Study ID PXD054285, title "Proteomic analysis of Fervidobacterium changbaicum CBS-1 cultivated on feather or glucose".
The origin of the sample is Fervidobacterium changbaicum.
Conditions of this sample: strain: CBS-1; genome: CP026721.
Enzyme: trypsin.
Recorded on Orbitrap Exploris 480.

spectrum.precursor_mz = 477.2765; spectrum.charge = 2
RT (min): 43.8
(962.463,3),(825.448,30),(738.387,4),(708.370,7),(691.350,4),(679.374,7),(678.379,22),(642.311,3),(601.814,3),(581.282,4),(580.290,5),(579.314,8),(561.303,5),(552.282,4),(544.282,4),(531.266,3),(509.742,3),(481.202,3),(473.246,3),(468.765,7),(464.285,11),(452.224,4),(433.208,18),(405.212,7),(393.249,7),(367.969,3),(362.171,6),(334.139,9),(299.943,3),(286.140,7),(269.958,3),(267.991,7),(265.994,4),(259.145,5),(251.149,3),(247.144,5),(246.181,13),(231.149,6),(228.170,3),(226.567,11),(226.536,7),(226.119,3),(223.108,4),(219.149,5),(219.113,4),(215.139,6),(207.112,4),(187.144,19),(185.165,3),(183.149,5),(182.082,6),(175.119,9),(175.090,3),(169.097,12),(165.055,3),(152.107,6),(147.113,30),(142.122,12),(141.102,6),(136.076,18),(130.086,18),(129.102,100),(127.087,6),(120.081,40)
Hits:
* KFVDAFVK, 99%
Modified residues: none
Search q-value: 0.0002
Source protein: Branched-chain amino acid ABC transporter substrate-binding protein (CBS1_05025, A0ABX5QS27)
Position in protein: 279-286
Stretches of unproven order: none
Fragment assignments:
| m/z | ion |
|---|---|
| 129.102 | y1-H2O |
| 120.081 | imm F |
| 147.113 | y1 |
| 825.448 | y7 |
| 678.379 | y6 |
| 433.208 | int FVDA |
| 130.086 | y1-NH3 |
| 246.181 | y2 |
| 464.285 | y4 |
| 334.139 | int DAF |
| 579.314 | y5 |
| 393.249 | y3 |
| 468.765 | precursor-NH3++ |
| 286.140 | int VDA |
| 708.370 | b6 |
| 362.171 | int FVD |
| 561.303 | b5 |
| 259.145 | b2-NH3 |
| 544.282 | b5-NH3 |
| 691.350 | b6-NH3 |
| 473.246 | b4-NH3 |
| 228.170 | y2-H2O |